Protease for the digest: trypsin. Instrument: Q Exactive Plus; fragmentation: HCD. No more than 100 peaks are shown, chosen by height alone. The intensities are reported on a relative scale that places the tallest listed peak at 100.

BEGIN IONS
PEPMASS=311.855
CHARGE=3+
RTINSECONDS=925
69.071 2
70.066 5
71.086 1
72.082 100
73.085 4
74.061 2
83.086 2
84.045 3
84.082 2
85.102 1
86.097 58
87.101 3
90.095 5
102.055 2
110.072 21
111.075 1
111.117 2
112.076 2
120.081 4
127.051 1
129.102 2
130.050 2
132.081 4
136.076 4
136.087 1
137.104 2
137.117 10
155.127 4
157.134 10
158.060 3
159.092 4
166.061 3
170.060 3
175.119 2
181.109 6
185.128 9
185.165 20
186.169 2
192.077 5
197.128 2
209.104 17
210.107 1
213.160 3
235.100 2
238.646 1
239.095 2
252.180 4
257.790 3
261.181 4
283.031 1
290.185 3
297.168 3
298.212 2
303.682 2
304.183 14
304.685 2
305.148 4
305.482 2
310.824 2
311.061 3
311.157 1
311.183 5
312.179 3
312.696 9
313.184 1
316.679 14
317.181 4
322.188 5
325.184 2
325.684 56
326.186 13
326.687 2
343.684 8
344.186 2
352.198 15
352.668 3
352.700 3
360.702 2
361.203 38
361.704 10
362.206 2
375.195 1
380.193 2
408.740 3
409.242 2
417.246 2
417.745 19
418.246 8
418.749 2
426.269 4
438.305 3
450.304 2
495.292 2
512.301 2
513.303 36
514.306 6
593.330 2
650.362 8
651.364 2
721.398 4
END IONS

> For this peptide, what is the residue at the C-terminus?
Arginine [R].

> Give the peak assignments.
185.128	y1 +R(+10.01)
298.212	y2 +I
426.269	y3 +Q
513.303	y4 +S
650.362	y5 +H
325.684	y5²⁺
721.398	y6 +A
361.203	y6²⁺
417.745	y7²⁺ +I
213.160	b2 +VI
495.292	y4-H2O
316.679	y5-H2O²⁺
352.198	y6-H2O²⁺
408.740	y7-H2O²⁺
185.165	a2
181.109	int AH-CO
209.104	int AH
322.188	int IAH
72.082	V immonium
84.045	Q-NH3 immonium
86.097	L/I immonium
110.072	H immonium
73.085	V immonium+i
87.101	L/I immonium+i
111.075	H immonium+i
186.169	a2+i
210.107	int AH+i
317.181	y5-H2O²⁺+i
326.186	y5²⁺+i
326.687	y5²⁺+2i
352.700	y6-H2O²⁺+i
361.704	y6²⁺+i
362.206	y6²⁺+2i
409.242	y7-H2O²⁺+i
418.246	y7²⁺+i
418.749	y7²⁺+2i
514.306	y4+i
651.364	y5+i

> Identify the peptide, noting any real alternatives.
VIAHSQIR(+10.01)
Confidence: confident

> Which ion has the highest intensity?
The ion observed at m/z 72.082 is V immonium. It represents the immonium ion of valine.

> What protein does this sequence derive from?
Large ribosomal subunit protein uL3 (RpL3, O16797), residues 162 to 169 (not unique: other genes encoding it, 2).

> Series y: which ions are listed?
y1, y2, y3, y4, y5, y6 and y7.